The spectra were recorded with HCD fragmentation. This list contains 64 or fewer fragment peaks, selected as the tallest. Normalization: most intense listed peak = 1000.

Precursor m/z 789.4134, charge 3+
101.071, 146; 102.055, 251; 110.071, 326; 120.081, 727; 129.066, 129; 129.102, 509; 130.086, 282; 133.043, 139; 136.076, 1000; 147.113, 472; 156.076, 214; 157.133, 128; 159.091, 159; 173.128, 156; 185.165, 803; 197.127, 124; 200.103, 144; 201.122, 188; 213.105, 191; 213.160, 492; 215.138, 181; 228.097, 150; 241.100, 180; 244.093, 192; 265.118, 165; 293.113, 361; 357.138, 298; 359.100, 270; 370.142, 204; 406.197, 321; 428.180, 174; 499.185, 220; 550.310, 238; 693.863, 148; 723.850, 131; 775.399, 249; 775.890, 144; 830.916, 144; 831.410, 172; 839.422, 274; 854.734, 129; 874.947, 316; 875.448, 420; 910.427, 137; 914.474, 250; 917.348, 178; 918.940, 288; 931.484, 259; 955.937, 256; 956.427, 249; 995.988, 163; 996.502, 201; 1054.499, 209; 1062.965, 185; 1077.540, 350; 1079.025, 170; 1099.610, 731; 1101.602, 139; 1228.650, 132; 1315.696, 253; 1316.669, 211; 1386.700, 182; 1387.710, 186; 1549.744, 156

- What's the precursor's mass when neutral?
  Neutral mass = 3 × (m/z − 1.00728) = 2365.218 Da.

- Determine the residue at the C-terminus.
  Lysine (K)

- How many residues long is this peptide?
  A total of 20 residues.

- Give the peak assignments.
  147.113 [y_1 +K] | 1099.610 [y_9] | 550.310 [y_9++] | 1228.650 [y_10 +E] | 1315.696 [y_11 +S] | 1386.700 [y_12 +A] | 693.863 [y_12++] | 775.399 [y_13++ +Y] | 839.422 [y_14++ +Q] | 874.947 [y_15++ +A] | 931.484 [y_16++ +L] | 995.988 [y_17++ +E] | 1077.540 [y_18++ +Y] | 213.160 [b_2 +VL] | 129.102 [y_1-H2O] | 130.086 [y_1-NH3] | 830.916 [y_14-NH3++] | 185.165 [a_2] | 406.197 [int LYE] | 101.071 [imm(Q)] | 102.055 [imm(E)] | 136.076 [imm(Y)] | 875.448 [y_15++ M+1] | 1387.710 [y_12 M+1]

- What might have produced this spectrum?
  VLYELAQYASEPSEQELLRK
Confidence in the match: firm, 99%
Also possible: -

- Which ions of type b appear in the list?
  b2.